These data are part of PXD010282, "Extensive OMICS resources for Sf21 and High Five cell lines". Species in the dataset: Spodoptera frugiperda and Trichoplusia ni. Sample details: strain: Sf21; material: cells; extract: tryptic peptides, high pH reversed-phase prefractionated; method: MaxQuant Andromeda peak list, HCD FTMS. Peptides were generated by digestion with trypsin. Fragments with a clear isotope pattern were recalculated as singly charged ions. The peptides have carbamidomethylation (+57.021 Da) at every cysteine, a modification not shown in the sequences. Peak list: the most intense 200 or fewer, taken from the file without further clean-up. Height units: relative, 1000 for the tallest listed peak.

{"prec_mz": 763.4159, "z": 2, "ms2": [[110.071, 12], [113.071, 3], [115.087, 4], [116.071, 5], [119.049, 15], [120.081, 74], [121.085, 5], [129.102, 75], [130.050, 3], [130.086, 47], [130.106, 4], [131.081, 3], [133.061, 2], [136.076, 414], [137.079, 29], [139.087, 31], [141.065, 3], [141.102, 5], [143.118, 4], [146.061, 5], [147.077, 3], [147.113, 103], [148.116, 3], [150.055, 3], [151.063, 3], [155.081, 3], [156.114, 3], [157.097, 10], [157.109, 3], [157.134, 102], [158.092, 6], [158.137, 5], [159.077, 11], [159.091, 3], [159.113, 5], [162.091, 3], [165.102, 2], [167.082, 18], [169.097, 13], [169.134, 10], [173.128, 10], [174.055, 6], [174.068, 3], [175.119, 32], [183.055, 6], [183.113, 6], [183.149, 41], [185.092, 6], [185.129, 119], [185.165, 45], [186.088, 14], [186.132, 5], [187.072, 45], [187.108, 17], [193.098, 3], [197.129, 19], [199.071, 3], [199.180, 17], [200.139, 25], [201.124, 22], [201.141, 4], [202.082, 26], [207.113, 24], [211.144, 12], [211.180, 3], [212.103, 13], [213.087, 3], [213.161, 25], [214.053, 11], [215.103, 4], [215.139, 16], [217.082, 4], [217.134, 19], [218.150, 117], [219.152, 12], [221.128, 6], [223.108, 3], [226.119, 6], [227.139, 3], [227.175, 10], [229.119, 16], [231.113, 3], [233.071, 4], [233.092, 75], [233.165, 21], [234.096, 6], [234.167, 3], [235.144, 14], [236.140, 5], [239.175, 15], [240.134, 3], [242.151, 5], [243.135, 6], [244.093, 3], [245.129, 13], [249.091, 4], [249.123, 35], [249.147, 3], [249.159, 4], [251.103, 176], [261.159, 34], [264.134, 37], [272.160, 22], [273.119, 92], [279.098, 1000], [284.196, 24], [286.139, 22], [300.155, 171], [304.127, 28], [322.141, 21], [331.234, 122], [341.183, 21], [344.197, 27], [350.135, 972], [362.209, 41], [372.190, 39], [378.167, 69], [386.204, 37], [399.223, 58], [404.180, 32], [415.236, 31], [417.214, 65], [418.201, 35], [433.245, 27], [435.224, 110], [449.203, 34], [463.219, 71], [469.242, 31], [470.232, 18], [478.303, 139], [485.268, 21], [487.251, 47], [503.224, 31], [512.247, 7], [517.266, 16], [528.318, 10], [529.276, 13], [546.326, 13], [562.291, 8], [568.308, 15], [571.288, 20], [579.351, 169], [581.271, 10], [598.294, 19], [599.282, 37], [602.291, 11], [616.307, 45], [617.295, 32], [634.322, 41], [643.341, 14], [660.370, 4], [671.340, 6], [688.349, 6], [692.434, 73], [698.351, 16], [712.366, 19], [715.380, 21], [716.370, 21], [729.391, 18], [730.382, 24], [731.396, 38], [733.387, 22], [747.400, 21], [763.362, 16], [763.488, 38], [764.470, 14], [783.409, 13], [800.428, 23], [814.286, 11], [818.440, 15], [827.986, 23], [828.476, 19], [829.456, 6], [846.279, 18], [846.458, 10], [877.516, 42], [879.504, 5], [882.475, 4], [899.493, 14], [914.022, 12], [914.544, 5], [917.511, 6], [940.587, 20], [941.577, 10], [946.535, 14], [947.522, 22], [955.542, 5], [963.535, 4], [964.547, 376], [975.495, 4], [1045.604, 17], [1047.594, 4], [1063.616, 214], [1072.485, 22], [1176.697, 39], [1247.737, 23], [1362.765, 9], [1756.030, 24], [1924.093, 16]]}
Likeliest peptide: YDALVSNALTFLAK 99%
PTMs: none | Molecular formula: C71H112N16O21 | Monoisotopic mass: 1524.8188 Da | Error: -1.0 ppm | Explained intensity: 74% | Bonds covered: 12 of 13 | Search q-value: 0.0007 | Neutral mass: 1524.817 Da
Peak identities:
147.11 y1
218.15 y2
331.23 y3
478.30 y4
579.35 y5
692.43 y6
877.52 y8
964.55 y9
1063.62 y10
1176.70 y11
1247.74 y12
1362.77 y13
279.10 b2
350.14 b3
463.22 b4
562.29 b5
129.10 y1-18
130.09 y1-17
200.14 y2-18
201.12 y2-17
946.54 y9-18
947.52 y9-17
1045.60 y10-18
251.10 a2
322.14 a3
435.22 a4
157.13 AL-28 internal
158.09 NA-28 internal
159.08 DA-28 internal
159.11 VS-28 internal
169.10 VS-18 internal
185.13 AL internal
185.17 LV-28 internal
186.09 NA internal
187.07 DA internal
187.11 VS internal
197.13 LT-18 internal
202.08 SN internal
213.16 LV internal
215.14 LT internal
221.13 TF-28 internal
231.11 TF-18 internal
233.17 FL-28 internal
249.12 TF internal
261.16 FL internal
273.12 SNA internal
284.20 ALV internal
300.16 DAL internal
344.20 LTF-18 internal
362.21 LTF internal
372.19 VSNA internal
386.20 SNAL internal
399.22 DALV internal
433.25 ALTF internal
120.08 immonium F
136.08 immonium Y
121.09 immonium F iso1
130.11 y1-18 iso1
137.08 immonium Y iso1
148.12 y1 iso1
158.14 AL-28 internal iso1
186.13 AL internal iso1
201.14 y2-18 iso1
219.15 y2 iso1
234.17 FL-28 internal iso1